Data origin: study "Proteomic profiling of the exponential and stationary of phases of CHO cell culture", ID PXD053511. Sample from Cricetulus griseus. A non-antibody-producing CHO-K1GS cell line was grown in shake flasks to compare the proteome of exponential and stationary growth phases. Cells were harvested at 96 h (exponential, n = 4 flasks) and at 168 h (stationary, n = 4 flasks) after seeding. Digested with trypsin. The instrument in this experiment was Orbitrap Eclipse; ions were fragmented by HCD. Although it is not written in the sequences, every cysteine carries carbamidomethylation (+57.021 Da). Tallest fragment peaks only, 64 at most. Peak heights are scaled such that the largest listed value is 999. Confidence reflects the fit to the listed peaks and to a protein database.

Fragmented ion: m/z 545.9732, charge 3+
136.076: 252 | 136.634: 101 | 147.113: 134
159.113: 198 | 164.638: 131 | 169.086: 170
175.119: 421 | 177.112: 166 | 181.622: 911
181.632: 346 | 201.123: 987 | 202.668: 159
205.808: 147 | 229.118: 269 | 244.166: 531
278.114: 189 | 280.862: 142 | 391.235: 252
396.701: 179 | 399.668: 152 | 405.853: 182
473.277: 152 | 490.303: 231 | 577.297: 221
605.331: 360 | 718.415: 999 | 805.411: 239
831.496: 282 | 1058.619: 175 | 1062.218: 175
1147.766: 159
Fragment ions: 147.11 is y1, 244.17 is y2, 391.24 is y3, 490.30 is y4, 605.33 is y5, 718.42 is y6, 831.50 is y7, 1058.62 is y9, 229.12 is b2, 805.41 is b7, 473.28 is y4-NH3, 201.12 is a2, 278.11 is internal YN, 136.08 is immonium Y
Matches: {"DLSVYNLLLDVFPK": 0.99}
Elemental formula: C78H122N16O22
Calculated monoisotopic mass: 1634.8920 Da
Error: +3.5 ppm
Intensity explained: 56%
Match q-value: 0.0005
Measured neutral mass: 1634.898 Da